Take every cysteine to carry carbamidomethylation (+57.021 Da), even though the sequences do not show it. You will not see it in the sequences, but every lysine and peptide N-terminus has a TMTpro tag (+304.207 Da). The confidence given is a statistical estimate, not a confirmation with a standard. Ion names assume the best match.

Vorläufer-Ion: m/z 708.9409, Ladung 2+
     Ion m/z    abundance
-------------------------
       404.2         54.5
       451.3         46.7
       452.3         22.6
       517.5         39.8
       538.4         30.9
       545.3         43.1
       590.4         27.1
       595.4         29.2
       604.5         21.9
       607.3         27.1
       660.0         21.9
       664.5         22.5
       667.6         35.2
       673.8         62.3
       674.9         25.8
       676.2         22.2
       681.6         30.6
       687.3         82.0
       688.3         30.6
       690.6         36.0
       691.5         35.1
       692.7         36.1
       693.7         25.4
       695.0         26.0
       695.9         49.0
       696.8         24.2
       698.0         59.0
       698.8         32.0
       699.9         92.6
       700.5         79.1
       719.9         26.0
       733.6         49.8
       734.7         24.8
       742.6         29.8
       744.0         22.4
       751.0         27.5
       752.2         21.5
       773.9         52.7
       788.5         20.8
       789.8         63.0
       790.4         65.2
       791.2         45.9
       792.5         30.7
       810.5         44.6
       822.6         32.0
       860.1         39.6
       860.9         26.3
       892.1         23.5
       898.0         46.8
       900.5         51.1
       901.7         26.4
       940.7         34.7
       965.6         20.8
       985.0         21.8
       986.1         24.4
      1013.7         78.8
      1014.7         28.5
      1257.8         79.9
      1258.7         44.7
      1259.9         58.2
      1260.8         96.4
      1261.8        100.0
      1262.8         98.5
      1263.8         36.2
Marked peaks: 451.3 -> y1 | 595.4 -> y3 | 900.5 -> y6 | 1013.7 -> y7 | 404.2 -> b1 | 517.5 -> b2 | 604.5 -> b3 | 822.6 -> b5 | 699.9 -> precursor-H2O++ | 901.7 -> y6 M+1 | 1014.7 -> y7 M+1
Sequence: VISAFSGK - strong
PTMs: only the fixed ones
Cleavages seen: 5 of 7
Protein match: E3 ubiquitin-protein ligase HERC2 (HERC2, O95714)
Residues: 540-547
Taxon: Homo sapiens
Measured neutral mass: 1415.867 Da
Order not fixed by the main ion series: A4-F5, S6-G7

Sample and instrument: The sample comes from Homo sapiens. The sample: strain: HEK293A; material: cells; extract: streptavidin pulldown of biotinylated proteins; multiplexed conditions: Galphaq(Q209L)-TurboID, Galphaq(wild type)-TurboID, TurboID-CaaX control. Enzyme used for proteolysis: trypsin. The mass spectrometer used was Orbitrap Fusion, with CID as the fragmentation method. Low-resolution MS/MS; allow 0.5 m/z on fragment masses.